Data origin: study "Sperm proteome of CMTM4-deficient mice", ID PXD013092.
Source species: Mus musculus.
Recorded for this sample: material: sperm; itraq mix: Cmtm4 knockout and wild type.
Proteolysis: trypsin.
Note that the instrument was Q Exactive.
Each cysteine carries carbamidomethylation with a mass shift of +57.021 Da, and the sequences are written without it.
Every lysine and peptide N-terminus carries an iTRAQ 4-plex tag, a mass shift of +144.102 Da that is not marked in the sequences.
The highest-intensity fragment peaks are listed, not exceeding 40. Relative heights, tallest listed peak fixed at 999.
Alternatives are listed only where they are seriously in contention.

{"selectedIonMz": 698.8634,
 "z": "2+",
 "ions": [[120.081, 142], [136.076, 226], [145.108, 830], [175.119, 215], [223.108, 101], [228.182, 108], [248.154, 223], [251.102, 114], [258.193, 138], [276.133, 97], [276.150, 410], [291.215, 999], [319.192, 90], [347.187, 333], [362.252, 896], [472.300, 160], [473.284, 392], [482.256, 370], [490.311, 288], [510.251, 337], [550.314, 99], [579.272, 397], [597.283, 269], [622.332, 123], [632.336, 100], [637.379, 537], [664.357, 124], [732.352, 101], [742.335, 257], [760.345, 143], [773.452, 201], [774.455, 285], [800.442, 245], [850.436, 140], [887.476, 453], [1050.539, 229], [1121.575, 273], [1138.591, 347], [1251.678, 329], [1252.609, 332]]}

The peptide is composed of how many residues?
Its length is 9 residues.

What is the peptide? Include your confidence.
MAYSYFQAK
Estimated confidence: confident

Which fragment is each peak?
{"291.215": "y1", "362.252": "y2", "490.311": "y3", "637.379": "y4", "319.192": "y4^2", "800.442": "y5", "887.476": "y6", "1050.539": "y7", "1121.575": "y8", "276.150": "b1", "347.187": "b2", "510.251": "b3", "597.283": "b4", "760.345": "b5", "472.300": "y3-H2O", "473.284": "y3-NH3", "579.272": "b4-H2O", "742.335": "b5-H2O", "248.154": "a1", "482.256": "a3", "732.352": "a5", "223.108": "int(YS-CO)", "251.102": "int(YS)", "276.133": "int(FQ)", "120.081": "F immonium", "136.076": "Y immonium", "145.108": "intact tag"}

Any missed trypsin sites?
None present.

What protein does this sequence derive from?
Na(+)/H(+) exchange regulatory cofactor NHE-RF3 (Pdzk1, Q9JIL4), residues 458 to 466.

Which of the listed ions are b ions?
b1, b2, b3, b4 and b5.